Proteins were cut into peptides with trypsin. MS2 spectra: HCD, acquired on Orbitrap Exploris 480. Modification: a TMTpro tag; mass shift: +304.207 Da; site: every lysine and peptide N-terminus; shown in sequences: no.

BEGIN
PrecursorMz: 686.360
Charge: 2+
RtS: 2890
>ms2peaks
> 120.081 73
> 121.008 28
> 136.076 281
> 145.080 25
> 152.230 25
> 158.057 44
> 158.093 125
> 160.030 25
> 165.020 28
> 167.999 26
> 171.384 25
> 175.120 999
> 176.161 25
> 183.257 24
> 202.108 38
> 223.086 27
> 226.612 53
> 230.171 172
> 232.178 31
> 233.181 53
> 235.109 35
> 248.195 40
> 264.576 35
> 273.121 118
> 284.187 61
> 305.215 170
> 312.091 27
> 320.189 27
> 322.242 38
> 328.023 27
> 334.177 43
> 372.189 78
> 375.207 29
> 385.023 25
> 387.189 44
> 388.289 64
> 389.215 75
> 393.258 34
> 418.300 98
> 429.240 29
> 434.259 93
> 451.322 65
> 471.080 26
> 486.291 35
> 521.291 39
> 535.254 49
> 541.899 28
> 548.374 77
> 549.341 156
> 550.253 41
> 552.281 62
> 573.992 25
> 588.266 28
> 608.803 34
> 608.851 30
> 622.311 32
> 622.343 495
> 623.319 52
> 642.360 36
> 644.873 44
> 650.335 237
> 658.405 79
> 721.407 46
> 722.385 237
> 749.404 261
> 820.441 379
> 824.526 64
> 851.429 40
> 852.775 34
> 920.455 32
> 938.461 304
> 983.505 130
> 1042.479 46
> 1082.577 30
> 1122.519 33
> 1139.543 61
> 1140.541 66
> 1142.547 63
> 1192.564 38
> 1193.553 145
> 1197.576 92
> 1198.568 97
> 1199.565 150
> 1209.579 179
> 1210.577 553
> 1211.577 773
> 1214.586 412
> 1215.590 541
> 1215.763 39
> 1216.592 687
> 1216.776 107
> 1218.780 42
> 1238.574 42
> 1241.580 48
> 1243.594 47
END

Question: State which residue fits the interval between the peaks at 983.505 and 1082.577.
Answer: A residue mass of 99.068, that of valine (V), matches the observed gap of 99.072.

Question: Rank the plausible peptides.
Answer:
- ESEVAYVDR | almost certain, 99%

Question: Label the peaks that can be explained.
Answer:
136.076: Imm-Y
158.093: y1-17
175.120: y1
273.121: y2-17
305.215: tag ion
334.177: internal VAY
372.189: y3-17
387.189: internal SEVA
389.215: y3
434.259: b1
521.291: b2
535.254: y4-17
552.281: y4
622.343: a3
623.319: y5
650.335: b3
721.407: a4
722.385: y6
749.404: b4
820.441: b5
851.429: y7
920.455: y8-18
938.461: y8
983.505: b6
1082.577: b7

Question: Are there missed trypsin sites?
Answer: Zero.